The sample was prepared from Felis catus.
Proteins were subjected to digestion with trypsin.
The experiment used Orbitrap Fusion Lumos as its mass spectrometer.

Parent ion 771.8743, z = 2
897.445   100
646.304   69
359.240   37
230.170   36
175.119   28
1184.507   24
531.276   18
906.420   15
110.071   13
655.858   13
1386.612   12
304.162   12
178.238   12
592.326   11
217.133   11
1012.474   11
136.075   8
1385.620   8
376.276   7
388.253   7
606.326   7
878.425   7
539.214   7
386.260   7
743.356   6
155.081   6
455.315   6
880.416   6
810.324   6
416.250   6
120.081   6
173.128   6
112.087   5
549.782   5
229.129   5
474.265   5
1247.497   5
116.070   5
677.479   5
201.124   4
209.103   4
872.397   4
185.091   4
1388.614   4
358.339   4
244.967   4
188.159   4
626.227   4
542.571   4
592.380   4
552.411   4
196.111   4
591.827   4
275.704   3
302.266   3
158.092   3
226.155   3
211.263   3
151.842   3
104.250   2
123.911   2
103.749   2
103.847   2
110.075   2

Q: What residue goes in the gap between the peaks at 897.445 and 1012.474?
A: The peaks are 115.029 apart, matching aspartate (D) with residue mass 115.027.

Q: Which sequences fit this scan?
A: (tmt)-WDDPYYDIAR
Confidence: 0.99
Runners-up: none close

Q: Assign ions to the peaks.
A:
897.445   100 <y7>
646.304   69 <b3>
359.240   37 <y3>
230.170   36 <whole tag>
175.119   28 <y1>
1184.507   24 <b7>
531.276   18 <b2>
906.420   15 <b5>
110.071   13 <n/a>
655.858   13 <n/a>
1386.612   12 <n/a>
304.162   12 <n/a>
178.238   12 <n/a>
592.326   11 <n/a>
217.133   11 <n/a>
1012.474   11 <y8>
136.075   8 <Y immonium>
1385.620   8 <n/a>
376.276   7 <n/a>
388.253   7 <a1>
606.326   7 <n/a>
878.425   7 <a5>
539.214   7 <int DPYY>
386.260   7 <n/a>
743.356   6 <b4>
155.081   6 <n/a>
455.315   6 <n/a>
880.416   6 <y7-NH3>
810.324   6 <n/a>
416.250   6 <b1>
120.081   6 <n/a>
173.128   6 <n/a>
112.087   5 <R-NH3 immonium>
549.782   5 <n/a>
229.129   5 <y2-NH3>
474.265   5 <y4>
1247.497   5 <n/a>
116.070   5 <n/a>
677.479   5 <n/a>
201.124   4 <n/a>
209.103   4 <n/a>
872.397   4 <n/a>
185.091   4 <n/a>
1388.614   4 <n/a>
358.339   4 <n/a>
244.967   4 <n/a>
188.159   4 <n/a>
626.227   4 <n/a>
542.571   4 <n/a>
592.380   4 <n/a>
552.411   4 <n/a>
196.111   4 <n/a>
591.827   4 <n/a>
275.704   3 <n/a>
302.266   3 <n/a>
158.092   3 <y1-NH3>
226.155   3 <n/a>
211.263   3 <n/a>
151.842   3 <n/a>
104.250   2 <n/a>
123.911   2 <n/a>
103.749   2 <n/a>
103.847   2 <n/a>
110.075   2 <n/a>

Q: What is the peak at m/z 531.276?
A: The peak at m/z 531.276 is assigned to b2, which represents the first 2 residues (WD), charge 1+.

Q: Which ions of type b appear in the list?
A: b1, b2, b3, b4, b5 and b7.